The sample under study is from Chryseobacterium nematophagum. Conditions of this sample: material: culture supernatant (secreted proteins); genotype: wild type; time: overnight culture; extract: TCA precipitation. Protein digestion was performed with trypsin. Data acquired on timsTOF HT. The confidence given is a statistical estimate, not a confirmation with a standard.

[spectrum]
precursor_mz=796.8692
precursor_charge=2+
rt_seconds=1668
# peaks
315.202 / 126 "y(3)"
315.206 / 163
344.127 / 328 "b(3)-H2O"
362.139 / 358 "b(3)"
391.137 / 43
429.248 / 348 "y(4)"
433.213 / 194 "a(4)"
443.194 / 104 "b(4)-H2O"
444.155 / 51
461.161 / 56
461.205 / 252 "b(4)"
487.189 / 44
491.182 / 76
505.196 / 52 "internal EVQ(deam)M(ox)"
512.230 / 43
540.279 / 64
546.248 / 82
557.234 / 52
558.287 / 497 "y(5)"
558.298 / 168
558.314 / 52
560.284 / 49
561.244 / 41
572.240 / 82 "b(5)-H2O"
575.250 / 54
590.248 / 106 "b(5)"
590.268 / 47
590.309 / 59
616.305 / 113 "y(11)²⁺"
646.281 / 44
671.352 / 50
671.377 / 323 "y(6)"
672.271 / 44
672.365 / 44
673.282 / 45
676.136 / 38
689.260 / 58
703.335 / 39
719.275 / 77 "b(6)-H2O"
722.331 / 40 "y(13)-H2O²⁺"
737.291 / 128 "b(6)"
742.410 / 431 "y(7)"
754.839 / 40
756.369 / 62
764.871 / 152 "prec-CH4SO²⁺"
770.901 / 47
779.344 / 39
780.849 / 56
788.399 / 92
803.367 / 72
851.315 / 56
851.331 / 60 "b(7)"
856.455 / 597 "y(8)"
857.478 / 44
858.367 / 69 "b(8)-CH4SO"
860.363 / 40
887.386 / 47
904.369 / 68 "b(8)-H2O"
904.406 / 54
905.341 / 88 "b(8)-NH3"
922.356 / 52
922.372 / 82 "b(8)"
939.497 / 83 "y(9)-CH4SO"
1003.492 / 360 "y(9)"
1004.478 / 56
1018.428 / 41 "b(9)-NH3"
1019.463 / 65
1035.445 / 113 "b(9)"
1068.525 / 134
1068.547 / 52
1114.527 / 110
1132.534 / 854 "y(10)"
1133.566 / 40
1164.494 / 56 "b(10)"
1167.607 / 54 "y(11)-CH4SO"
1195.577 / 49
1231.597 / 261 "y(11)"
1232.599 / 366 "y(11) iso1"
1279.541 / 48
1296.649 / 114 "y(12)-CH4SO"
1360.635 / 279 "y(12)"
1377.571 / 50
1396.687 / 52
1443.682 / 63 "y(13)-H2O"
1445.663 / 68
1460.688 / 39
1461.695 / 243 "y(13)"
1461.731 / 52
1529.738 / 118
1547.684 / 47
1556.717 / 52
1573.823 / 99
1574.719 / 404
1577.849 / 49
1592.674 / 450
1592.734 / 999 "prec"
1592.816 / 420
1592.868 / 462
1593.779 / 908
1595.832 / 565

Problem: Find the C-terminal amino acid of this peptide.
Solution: Lysine (K).

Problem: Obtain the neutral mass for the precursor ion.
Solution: 1591.724 Da, the result of (m/z minus 1.00728) times 2.

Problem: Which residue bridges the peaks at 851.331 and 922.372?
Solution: The gap is 71.041, which matches alanine (A), residue mass 71.037.

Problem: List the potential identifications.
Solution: MTEVQ(deam)M(ox)NAIQ(deam)NPAK (confidence 99%)

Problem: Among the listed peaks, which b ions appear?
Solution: b3, b4, b5, b6, b7, b8, b9 and b10.